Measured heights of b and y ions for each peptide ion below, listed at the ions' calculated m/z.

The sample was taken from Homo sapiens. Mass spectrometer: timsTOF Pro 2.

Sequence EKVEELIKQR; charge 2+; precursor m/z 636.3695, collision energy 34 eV
258.145 (12) "b2",
303.178 (62) "y2",
357.213 (44) "b3",
431.272 (60) "y3",
486.256 (72) "b4",
544.357 (80) "y4",
615.298 (33) "b5",
657.441 (31) "y5",
786.483 (25) "y6",
841.467 (68) "b7",
915.526 (100) "y7",
969.562 (26) "b8",
1014.594 (58) "y8"

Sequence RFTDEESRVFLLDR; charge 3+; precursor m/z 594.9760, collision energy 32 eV
290.146 (14) "y2",
403.230 (41) "y3",
405.224 (7) "b3",
433.188 (24) "b7^2",
503.296 (100) "y8^2",
511.239 (32) "b8^2",
516.314 (39) "y4",
520.251 (64) "b4",
560.773 (14) "b9^2",
567.817 (20) "y9^2",
632.338 (61) "y10^2",
634.307 (23) "b10^2",
649.294 (26) "b5",
663.382 (26) "y5",
689.852 (15) "y11^2",
690.849 (7) "b11^2",
740.376 (21) "y12^2",
762.451 (46) "y6",
778.337 (32) "b6",
804.904 (55) "b13^2",
813.910 (22) "y13^2",
865.369 (7) "b7",
1021.470 (7) "b8"

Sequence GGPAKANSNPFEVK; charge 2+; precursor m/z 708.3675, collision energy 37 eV
212.103 (61) "b3",
246.181 (49) "y2",
283.140 (30) "b4",
411.235 (14) "b5",
482.272 (41) "b6",
522.292 (27) "y4",
596.315 (100) "b7",
619.345 (43) "y5",
683.347 (25) "b8",
797.390 (12) "b9",
820.420 (26) "y7",
1005.500 (36) "y9",
1133.595 (34) "y10",
1170.554 (15) "b12",
1204.632 (62) "y11",
1269.622 (30) "b13"

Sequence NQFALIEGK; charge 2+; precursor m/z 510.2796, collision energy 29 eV
243.109 (46) "b2",
333.177 (100) "y3",
390.177 (67) "b3",
446.261 (52) "y4",
461.214 (70) "b4",
559.345 (44) "y5",
630.382 (39) "y6",
777.451 (52) "y7",
905.509 (94) "y8"

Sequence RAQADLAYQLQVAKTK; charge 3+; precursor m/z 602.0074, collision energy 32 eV
248.160 (33) "y2",
328.180 (30) "b6^2",
356.204 (29) "b3",
363.698 (21) "b7^2",
376.255 (26) "y3",
394.255 (13) "y7^2",
445.230 (29) "b8^2",
447.293 (60) "y4",
458.285 (22) "y8^2",
509.259 (37) "b9^2",
539.816 (12) "y9^2",
542.268 (63) "b5",
546.361 (20) "y5",
565.801 (19) "b10^2",
631.877 (30) "y11^2",
655.352 (35) "b6",
674.420 (28) "y6",
726.389 (100) "b7",
787.504 (34) "y7",
824.457 (24) "y15^2",
889.453 (23) "b8",
915.562 (28) "y8",
1017.511 (11) "b9",
1078.625 (20) "y9",
1130.595 (31) "b10",
1149.663 (18) "y10",
1258.654 (23) "b11"

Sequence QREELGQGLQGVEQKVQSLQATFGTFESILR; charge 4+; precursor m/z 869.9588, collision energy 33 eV
357.182 (60) "b6^2",
382.719 (39) "y6^2",
401.287 (24) "y3",
449.723 (100) "b8^2",
488.319 (53) "y4",
506.265 (27) "b9^2",
535.287 (67) "y9^2",
543.252 (44) "b4",
570.294 (52) "b10^2",
585.811 (64) "y10^2",
598.805 (37) "b11^2",
617.362 (75) "y5",
648.339 (24) "b12^2",
656.336 (36) "b5",
685.359 (9) "y12^2",
712.860 (38) "b13^2",
713.358 (10) "b6",
764.430 (22) "y6",
840.937 (39) "b15^2",
841.416 (36) "b7",
865.478 (34) "y7",
890.471 (50) "b16^2",
898.438 (25) "b8",
922.499 (75) "y8",
954.500 (42) "b17^2",
963.028 (35) "y17^2",
998.016 (19) "b18^2",
1011.522 (24) "b9",
1054.558 (27) "b19^2",
1069.568 (27) "y9",
1091.579 (33) "y19^2",
1118.588 (32) "b20^2",
1139.580 (22) "b10",
1154.106 (37) "b21^2",
1169.624 (42) "y21^2",
1170.615 (49) "y10",
1196.602 (23) "b11",
1204.630 (49) "b22^2",
1233.653 (25) "y22^2",
1241.652 (32) "y11",
1295.670 (25) "b12",
1369.711 (21) "y12",
1552.771 (25) "b14"

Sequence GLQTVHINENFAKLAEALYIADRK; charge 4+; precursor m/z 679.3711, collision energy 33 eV
489.278 (61) "y4",
499.287 (16) "b5",
602.362 (100) "y5",
636.346 (100) "b6",
765.425 (29) "y6",
949.547 (61) "y8",
975.526 (33) "b18^2",
983.523 (36) "y17^2",
1106.559 (16) "b10",
1452.759 (49) "b13",
1636.881 (34) "b15"

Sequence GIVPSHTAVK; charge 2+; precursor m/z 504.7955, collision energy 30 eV
418.266 (19) "y4",
555.325 (49) "y5",
642.357 (39) "y6",
692.373 (17) "b7",
739.410 (100) "y7",
763.410 (47) "b8"

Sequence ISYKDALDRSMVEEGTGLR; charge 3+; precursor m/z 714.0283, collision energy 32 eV
503.294 (44) "y5",
575.299 (15) "b10^2",
617.814 (65) "y11^2",
632.336 (59) "y6",
675.328 (31) "y12^2",
690.353 (64) "b12^2",
731.870 (67) "y13^2",
761.379 (64) "y7",
767.388 (100) "y14^2",
819.396 (49) "b14^2",
824.902 (53) "y15^2",
888.949 (13) "y16^2",
970.481 (95) "y17^2",
1013.997 (81) "y18^2"

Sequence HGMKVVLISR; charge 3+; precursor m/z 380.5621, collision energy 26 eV
326.128 (70) "b3",
375.235 (100) "y3",
454.223 (46) "b4",
488.319 (67) "y4",
553.292 (18) "b5",
587.388 (74) "y5",
652.360 (40) "b6"